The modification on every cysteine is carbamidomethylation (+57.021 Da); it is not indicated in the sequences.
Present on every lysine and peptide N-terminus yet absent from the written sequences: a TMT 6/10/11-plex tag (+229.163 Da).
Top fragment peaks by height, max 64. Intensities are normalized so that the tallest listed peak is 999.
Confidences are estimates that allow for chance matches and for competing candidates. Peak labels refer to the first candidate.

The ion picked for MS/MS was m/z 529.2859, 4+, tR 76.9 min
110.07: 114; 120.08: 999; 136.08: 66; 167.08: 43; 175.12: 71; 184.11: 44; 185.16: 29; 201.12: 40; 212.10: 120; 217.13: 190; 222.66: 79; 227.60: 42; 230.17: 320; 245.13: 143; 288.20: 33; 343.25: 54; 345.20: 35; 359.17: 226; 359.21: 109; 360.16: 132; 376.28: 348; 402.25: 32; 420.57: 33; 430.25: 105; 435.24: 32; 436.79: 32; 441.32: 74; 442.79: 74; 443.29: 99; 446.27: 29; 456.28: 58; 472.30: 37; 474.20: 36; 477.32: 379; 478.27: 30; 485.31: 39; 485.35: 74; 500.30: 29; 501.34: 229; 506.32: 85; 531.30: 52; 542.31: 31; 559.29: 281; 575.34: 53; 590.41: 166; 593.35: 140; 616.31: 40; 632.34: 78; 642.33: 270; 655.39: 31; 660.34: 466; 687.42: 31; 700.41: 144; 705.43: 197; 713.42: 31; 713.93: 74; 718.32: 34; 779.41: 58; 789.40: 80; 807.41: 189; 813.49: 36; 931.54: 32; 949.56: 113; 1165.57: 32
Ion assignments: imm. F 120.08, b4 660.34, y2 477.32, y1 376.28, whole tag 230.17, b3 559.29, b4-H2O 642.33, internal PFN 359.17, y4 705.43, internal FP-CO 217.13, b5 807.41, y3 590.41, internal FP 245.13, internal PFD 360.16, internal NP 212.10, y6 949.56, b1 359.21, b2 430.25, b5-H2O 789.40, a4 632.34, a5 779.41, a3 531.30, internal NP-CO 184.11, internal NPFD 474.20, internal PFNPFD 718.32, a2 402.25, y6-H2O 931.54, b8 1165.57, y4-H2O 687.42
Match: EAETFPFNPFDLTK
Reliability: 99%
Mods: only the fixed ones
Share of listed intensity explained: 71%
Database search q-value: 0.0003
Protein match: Catalase (Cat, P24270)
Location: 288-301
Precursor neutral mass: 2113.114 Da

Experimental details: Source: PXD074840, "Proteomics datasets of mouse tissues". organism=Mus musculus. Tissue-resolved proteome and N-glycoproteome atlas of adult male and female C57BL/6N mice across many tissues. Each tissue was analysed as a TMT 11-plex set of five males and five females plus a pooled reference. Experimental condition: strain: C57BL/6N; sex: male and female mixed in TMT set. The proteins were cleaved with trypsin. Acquisition details: instrument Orbitrap Exploris 240, fragmentation HCD.